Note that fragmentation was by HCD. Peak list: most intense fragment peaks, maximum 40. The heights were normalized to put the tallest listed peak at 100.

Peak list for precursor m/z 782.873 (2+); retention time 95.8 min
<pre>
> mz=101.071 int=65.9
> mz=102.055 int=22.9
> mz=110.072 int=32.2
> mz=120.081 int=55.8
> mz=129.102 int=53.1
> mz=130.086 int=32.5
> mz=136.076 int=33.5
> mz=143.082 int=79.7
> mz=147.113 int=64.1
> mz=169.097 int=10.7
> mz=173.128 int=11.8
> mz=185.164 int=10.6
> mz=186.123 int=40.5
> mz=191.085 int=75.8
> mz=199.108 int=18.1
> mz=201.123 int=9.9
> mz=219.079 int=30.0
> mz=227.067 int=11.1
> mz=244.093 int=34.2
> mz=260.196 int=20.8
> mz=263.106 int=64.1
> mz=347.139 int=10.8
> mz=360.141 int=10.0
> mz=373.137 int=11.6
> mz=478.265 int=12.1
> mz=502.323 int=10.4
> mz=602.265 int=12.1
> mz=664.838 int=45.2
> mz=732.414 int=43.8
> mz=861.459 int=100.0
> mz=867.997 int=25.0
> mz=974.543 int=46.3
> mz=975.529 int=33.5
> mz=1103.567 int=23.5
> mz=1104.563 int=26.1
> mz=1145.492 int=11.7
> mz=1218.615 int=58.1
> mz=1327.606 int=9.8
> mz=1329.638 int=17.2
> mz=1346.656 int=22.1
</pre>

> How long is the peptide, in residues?
It contains 13 residues.

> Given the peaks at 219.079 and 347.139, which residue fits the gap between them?
The observed gap, 128.060, agrees with the residue mass of glutamine (Q), 128.059.

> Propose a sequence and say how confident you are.
SMQDEIETEEIIK
Chance of being right: 99%

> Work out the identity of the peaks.
147.113 y1, 260.196 y2, 502.323 y4, 732.414 y6, 861.459 y7, 974.543 y8, 1103.567 y9, 1218.615 y10, 1346.656 y11, 219.079 b2, 347.139 b3, 129.102 y1-18, 130.086 y1-17, 1329.638 y11-17, 664.838 y11-18(2+), 191.085 a2, 244.093 int(QD), 360.141 int(ETE), 373.137 int(QDE), 101.071 imm(Q), 102.055 imm(E), 1104.563 y9 isotope

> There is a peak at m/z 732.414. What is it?
Peak m/z 732.414 -> y6: the last 6 residues (TEEIIK), charge 1+.

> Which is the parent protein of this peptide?
5-formyltetrahydrofolate cyclo-ligase (MTHFS, P49914), residues 57 to 69.